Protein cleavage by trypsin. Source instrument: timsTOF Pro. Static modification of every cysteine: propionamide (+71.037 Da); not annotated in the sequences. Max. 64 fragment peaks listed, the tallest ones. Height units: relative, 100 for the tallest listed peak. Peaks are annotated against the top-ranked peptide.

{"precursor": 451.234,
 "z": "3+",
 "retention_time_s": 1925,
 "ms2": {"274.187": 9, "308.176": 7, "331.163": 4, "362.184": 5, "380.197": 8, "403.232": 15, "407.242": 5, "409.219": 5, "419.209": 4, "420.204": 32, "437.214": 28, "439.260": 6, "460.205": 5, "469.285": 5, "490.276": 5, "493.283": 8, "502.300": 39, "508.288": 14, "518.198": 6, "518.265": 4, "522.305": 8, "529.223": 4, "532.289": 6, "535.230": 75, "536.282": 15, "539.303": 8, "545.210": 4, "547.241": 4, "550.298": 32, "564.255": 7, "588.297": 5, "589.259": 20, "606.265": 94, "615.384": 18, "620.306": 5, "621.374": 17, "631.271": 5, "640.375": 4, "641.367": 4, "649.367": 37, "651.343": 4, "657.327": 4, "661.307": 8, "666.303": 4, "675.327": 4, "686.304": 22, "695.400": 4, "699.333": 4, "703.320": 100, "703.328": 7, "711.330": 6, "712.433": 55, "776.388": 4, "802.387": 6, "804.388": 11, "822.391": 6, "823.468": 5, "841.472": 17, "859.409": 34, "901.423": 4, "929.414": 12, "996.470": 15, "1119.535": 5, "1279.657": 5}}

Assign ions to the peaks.
y3 420.204 | y4 535.230 | y5 606.265 | y6 703.320 | y7 802.387 | y8 859.409 | y9 996.470 | b4 493.283 | b5 550.298 | b6 649.367 | y4-NH3 518.198 | b5-H2O 532.289 | a5 522.305 | a6 621.374 | int. IHGV 407.242 | int. EIHG 437.214

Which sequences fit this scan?
IEIHGVPADCAR
Match probability: 99%
Not ruled out: n/a

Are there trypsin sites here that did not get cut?
No missed sites.

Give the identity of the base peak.
The peak at m/z 703.320 is y6: the last 6 residues (PADCAR), charge 1+.